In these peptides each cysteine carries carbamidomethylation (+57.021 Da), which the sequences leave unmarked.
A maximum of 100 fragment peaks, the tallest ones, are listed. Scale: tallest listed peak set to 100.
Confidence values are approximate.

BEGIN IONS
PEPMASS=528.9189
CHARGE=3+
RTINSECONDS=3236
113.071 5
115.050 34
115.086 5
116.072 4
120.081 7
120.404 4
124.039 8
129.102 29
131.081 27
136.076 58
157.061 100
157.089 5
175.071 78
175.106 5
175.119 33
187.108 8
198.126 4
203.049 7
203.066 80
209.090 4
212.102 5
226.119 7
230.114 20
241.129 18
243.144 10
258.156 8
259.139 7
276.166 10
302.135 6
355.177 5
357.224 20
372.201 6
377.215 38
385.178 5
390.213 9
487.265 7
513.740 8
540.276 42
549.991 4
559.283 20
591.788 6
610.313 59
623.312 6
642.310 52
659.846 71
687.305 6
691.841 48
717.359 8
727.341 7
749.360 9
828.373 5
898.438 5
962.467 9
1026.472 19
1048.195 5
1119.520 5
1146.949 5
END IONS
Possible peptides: {"SDITRPGGNM(ox)YTTR": "almost certain"}
Calculated monoisotopic mass: 1583.7362 Da
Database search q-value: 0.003
Source protein: Allophycocyanin subunit beta (NIES30_01780, A0A1U7JAP1)
Location: 63-76
Measured neutral mass: 1583.735 Da
Peptide ends: one end was not made by the enzyme
Peak labels:
| m/z | ion |
|---|---|
| 136.076 | Imm-Y |
| 175.071 | a2 |
| 175.119 | y1 |
| 203.066 | b2 |
| 212.102 | int PGG |
| 258.156 | y2-H2O |
| 259.139 | y2-NH3 |
| 276.166 | y2 |
| 377.215 | y3 |
| 540.276 | y4 |
| 623.312 | y5-CH4SO |
| 659.846 | y12-CH4SO^2 |
| 687.305 | y5 |
| 691.841 | y12^2 |
| 717.359 | y13-CH4SO^2 |
| 749.360 | y13^2 |
| 898.438 | b9 |

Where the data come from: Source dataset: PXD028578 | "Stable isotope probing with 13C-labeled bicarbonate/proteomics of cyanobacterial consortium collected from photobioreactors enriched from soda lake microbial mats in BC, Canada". Sample species: Phormidium sp. OSCR. Conditions of this sample: material: cell pellet; treatment: 13C-bicarbonate (2% 13C); setting: stirred photobioreactor, 16:8 h light:dark. Protease: trypsin. Mass spectrometer: Q Exactive. Fragmentation method: HCD.